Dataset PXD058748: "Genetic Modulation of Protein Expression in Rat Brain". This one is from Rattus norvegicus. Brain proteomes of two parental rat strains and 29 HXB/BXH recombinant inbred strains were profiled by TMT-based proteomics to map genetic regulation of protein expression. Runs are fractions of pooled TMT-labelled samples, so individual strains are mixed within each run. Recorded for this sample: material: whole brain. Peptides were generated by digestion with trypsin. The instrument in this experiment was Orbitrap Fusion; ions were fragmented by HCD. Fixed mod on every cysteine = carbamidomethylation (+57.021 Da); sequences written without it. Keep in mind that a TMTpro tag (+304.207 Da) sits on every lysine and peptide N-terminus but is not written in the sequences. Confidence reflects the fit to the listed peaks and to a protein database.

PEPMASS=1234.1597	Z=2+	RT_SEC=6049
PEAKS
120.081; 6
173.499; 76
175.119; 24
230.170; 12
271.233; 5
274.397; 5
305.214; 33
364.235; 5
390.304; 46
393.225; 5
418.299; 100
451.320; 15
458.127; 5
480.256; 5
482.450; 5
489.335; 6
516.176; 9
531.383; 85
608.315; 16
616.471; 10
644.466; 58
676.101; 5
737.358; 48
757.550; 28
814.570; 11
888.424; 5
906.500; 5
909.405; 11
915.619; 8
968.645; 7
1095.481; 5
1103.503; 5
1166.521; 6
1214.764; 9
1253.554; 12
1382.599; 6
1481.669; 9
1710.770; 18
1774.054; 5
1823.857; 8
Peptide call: ILLLGTAVESAWGDEQSAFR [0.99]
PTMs: only the fixed ones
Elemental formula: C105[13C]7H176N26[15N]2O34
Calculated monoisotopic mass: 2466.3079 Da
Precursor mass error: -1.2 ppm
Bond coverage: 17 of 19
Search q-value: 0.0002
Protein's organism: Rattus norvegicus
Neutral mass: 2466.305 Da
Matched peaks: immonium F 120.08, y1 175.12, tag ion 305.21, a1 390.30, y3 393.23, b1 418.30, y4 480.26, b2 531.38, y5 608.32, a3 616.47, b3 644.47, y6 737.36, b4 757.55, b5 814.57, y8 909.41, b6 915.62, b7-H2O 968.65, y9 1095.48, y10 1166.52, b9 1214.76, y11 1253.55, y12 1382.60, y13 1481.67, y16 1710.77, y17 1823.86